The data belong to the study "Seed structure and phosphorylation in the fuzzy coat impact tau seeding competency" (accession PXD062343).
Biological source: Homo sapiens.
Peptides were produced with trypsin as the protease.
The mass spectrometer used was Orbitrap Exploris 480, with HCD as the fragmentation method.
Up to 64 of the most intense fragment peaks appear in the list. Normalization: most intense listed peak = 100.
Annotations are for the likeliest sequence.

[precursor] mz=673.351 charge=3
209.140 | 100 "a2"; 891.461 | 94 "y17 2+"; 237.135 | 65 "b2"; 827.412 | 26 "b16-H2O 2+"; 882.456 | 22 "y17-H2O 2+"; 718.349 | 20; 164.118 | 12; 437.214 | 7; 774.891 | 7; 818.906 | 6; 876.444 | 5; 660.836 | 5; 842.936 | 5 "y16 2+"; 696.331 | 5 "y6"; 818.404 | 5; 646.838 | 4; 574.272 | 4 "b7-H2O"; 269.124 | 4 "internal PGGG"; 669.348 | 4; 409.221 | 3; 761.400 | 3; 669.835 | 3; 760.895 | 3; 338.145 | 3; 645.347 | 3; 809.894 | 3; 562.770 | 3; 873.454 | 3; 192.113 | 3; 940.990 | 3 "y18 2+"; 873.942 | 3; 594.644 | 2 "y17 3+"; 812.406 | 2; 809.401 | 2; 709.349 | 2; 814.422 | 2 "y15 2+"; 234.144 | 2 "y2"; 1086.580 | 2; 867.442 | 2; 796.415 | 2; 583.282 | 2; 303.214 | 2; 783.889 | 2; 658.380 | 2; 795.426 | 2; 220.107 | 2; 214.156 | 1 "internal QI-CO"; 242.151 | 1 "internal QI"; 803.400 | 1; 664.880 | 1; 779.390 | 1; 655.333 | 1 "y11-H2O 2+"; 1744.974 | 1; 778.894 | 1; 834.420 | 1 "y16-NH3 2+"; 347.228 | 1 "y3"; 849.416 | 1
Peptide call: HVPGGGSVQIVYKPVDLSK plus a calcium ion in place of two protons (+37.947 Da), site not determined (confidence 40%)